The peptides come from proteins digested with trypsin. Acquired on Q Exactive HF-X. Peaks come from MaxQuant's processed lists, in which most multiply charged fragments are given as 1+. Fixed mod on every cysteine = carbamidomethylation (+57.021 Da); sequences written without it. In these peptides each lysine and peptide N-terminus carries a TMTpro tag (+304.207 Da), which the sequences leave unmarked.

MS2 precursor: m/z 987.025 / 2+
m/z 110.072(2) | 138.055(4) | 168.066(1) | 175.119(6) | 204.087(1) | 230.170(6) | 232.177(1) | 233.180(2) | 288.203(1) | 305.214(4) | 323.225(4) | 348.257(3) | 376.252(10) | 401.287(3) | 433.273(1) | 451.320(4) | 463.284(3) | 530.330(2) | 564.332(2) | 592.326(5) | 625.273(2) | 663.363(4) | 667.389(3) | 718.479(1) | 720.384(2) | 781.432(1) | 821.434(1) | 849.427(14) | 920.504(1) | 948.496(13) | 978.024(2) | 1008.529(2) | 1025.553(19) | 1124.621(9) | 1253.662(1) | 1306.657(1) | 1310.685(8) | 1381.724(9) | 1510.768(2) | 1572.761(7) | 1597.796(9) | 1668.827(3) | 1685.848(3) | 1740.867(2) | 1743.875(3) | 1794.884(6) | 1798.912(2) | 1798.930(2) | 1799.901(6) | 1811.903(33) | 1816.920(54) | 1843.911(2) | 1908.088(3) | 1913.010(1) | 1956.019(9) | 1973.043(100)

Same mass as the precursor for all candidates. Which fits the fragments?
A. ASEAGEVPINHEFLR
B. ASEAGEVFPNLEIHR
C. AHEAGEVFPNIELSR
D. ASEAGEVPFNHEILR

Candidate D. Match counts for b and y ions: 18 for A, 19 for B, 4 for C and 24 for D.

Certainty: 99%
Assignments: 110.072 is imm(H); 175.119 is y_1; 288.203 is y_2; 305.214 is tag ion; 348.257 is a_1; 376.252 is b_1; 401.287 is y_3; 463.284 is b_2; 530.330 is y_4; 564.332 is a_3; 592.326 is b_3; 625.273 is internal-PFNHE; 663.363 is b_4; 667.389 is y_5; 720.384 is b_5; 781.432 is y_6; 821.434 is a_6; 849.427 is b_6; 920.504 is a_7; 948.496 is b_7; 978.024 is parent-18(2+); 1008.529 is y_8-17; 1025.553 is y_8; 1124.621 is y_9; 1253.662 is y_10; 1306.657 is b_10; 1310.685 is y_11; 1381.724 is y_12; 1510.768 is y_13; 1572.761 is b_12; 1597.796 is y_14; 1668.827 is b_13-17; 1685.848 is b_13; 1798.930 is b_14; 1973.043 is parent